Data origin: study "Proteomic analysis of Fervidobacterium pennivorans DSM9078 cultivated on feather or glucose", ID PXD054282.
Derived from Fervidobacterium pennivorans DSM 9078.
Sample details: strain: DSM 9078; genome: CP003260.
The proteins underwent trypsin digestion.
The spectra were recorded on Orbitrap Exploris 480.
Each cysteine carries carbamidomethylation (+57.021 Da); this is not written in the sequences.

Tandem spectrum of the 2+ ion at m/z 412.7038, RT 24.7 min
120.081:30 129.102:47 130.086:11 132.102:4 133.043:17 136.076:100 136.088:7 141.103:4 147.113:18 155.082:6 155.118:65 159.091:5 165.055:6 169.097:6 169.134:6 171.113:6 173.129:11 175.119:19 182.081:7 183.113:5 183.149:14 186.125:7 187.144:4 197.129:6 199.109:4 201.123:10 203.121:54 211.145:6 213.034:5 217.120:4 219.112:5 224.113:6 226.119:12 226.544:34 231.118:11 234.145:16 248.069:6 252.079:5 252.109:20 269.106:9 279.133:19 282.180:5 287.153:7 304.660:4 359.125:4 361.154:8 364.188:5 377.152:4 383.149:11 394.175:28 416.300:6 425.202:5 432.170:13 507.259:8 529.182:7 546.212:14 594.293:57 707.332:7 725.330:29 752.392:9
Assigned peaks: 147.113 = y1 | 234.145 = y2 | 394.175 = y3 | 507.259 = y4 | 594.293 = y5 | 725.330 = y6 | 231.118 = b2 | 129.102 = y1-H2O | 130.086 = y1-NH3 | 217.120 = y2-NH3 | 377.152 = y3-NH3 | 203.121 = a2 | 361.154 = SLC internal | 133.043 = Imm-C(cam)
Leading candidate: VMSLCSK
ID confidence: secure
Modifications: only the fixed ones | Chemical formula: C33H61N9O11S2 | Theoretical neutral mass: 823.3932 Da | Share of listed intensity explained: 36% | Protein match: Succinyl-CoA synthetase, beta subunit (Ferpe_0305, H9UAA3) | Species: Fervidobacterium pennivorans